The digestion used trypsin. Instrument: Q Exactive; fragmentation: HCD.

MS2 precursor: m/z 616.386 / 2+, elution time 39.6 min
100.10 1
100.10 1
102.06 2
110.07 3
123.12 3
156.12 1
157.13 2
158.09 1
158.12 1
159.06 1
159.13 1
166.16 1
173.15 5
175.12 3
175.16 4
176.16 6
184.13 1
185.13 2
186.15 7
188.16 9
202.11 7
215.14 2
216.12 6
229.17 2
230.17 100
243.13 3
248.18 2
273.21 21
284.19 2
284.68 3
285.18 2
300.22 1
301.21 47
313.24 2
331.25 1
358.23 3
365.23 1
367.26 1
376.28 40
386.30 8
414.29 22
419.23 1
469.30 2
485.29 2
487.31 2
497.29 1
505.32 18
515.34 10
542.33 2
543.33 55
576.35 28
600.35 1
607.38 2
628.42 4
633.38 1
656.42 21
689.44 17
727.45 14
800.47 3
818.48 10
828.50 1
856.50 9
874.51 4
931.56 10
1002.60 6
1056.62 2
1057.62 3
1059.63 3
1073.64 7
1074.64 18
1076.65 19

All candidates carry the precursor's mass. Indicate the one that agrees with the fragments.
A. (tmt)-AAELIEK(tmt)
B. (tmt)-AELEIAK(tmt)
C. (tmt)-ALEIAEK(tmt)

C
Number of matched b and y ions: 6 for A, 6 for B and 12 for C.

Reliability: very high
Assignments: tag ion 230.17 | b3 543.33 | b1 301.21 | y1 376.28 | y3 576.35 | b2 414.29 | a1 273.21 | b4 656.42 | y2 505.32 | y4 689.44 | b5 727.45 | y5 818.48 | a3 515.34 | y6 931.56 | b6 856.50 | a2 386.30 | a4 628.42 | int. LE 243.13 | y5-H2O 800.47 | y2-H2O 487.31 | precursor-H2O^2+ 607.38 | int. IA-CO 157.13 | int. LE-CO 215.14 | int. IA 185.13 | imm(E) 102.06 | a6 828.50